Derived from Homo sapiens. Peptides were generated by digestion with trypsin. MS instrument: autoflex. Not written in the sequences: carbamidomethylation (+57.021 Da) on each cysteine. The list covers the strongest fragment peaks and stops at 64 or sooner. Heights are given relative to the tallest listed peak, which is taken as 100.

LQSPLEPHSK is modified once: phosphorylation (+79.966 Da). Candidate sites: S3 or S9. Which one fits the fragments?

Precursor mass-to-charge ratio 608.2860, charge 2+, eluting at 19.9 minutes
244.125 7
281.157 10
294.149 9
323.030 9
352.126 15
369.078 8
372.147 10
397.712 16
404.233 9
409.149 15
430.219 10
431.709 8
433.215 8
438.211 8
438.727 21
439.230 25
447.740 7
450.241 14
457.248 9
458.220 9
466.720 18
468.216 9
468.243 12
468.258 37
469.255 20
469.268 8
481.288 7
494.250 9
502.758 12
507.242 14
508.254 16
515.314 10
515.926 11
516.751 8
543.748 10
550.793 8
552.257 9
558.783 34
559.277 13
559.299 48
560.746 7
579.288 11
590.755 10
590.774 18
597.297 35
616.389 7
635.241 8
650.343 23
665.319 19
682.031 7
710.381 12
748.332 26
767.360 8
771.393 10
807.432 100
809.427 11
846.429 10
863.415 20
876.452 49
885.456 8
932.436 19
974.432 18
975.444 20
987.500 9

What is seen for y4 at 468.258, y5 at 597.297 and y7 at 807.432 fits S3 and does not fit S9. The site is S3: LQS(ph)PLEPHSK.

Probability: 99%
Marked peaks: b3 (409.15); y8-H3PO4++ (438.73); y4-H2O (450.24); y4 (468.26); y9-H3PO4++ (502.76); prec-H3PO4++ (559.30); y5-H2O (579.29); y5 (597.30); b6-H3PO4 (650.34); y6 (710.38); b6 (748.33); y7 (807.43); y8-H3PO4 (876.45); y8 (974.43)